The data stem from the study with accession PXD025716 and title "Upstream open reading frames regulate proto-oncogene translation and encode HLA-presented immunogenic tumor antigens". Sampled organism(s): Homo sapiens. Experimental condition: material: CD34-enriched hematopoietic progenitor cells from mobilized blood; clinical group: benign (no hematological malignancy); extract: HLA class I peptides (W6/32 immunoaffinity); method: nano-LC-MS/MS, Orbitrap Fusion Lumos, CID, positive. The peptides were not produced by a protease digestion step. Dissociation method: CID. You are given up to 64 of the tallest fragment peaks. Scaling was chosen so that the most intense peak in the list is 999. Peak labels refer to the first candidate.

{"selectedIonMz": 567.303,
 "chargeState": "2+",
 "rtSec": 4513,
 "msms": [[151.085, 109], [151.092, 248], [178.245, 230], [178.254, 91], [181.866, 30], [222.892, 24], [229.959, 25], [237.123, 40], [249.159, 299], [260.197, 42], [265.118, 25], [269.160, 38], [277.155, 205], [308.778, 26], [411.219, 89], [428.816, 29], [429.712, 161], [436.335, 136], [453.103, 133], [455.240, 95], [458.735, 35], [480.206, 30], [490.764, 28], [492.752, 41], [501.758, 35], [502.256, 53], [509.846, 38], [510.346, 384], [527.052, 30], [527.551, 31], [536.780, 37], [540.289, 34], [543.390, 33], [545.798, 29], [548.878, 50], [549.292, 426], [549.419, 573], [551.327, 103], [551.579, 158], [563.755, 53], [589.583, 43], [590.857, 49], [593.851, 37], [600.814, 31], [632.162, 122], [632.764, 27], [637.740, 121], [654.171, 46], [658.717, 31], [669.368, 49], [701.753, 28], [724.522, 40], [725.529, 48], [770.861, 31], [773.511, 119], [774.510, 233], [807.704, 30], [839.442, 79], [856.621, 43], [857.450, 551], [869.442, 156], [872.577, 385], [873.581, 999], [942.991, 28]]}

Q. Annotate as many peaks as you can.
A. [(249.159, "a2"), (269.160, "y2"), (277.155, "b2"), (455.240, "y3"), (492.752, "b8-H2O++"), (501.758, "b8++"), (669.368, "y5"), (839.442, "y7-H2O"), (857.450, "y7")]

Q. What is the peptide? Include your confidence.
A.
1) IYSTTLWHL, 0.99

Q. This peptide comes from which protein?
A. Cell division cycle protein 27 homolog (CDC27, P30260), residues 538 to 546.

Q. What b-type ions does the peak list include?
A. b2 and b8.

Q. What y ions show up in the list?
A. y2, y3, y5 and y7.

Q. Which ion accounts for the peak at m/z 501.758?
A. The peak at m/z 501.758 is b8++: the first 8 residues (IYSTTLWH), charge 2+.